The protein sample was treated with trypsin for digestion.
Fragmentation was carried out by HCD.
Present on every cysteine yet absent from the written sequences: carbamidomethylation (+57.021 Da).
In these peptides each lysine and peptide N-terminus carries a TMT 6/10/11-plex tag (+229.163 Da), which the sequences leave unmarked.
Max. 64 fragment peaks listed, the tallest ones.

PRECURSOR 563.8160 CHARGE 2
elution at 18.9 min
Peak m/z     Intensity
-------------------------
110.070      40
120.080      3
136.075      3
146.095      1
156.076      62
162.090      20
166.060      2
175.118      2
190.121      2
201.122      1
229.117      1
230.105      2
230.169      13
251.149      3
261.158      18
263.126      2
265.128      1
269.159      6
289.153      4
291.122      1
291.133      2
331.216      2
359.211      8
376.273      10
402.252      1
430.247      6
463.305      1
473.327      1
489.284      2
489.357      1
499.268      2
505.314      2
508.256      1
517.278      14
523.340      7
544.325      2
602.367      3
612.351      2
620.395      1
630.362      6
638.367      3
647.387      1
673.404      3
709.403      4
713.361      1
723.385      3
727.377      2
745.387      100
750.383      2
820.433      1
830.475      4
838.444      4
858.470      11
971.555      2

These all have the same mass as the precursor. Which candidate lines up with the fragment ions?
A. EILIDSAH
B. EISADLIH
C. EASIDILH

C, which is EASIDILH. The counts of b and y ions that match are 3 for A, 7 for B and 9 for C.

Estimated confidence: near certain, 99%
Peak annotations: 110.070 -> immonium H, 156.076 -> y1, 201.122 -> int SI, 229.117 -> int ID, 230.169 -> whole tag, 251.149 -> y2-H2O, 269.159 -> y2, 331.216 -> a1, 359.211 -> b1, 402.252 -> a2, 430.247 -> b2, 489.284 -> a3, 499.268 -> b3-H2O, 517.278 -> b3, 602.367 -> a4, 612.351 -> b4-H2O, 630.362 -> b4, 727.377 -> b5-H2O, 745.387 -> b5, 830.475 -> a6, 858.470 -> b6, 971.555 -> b7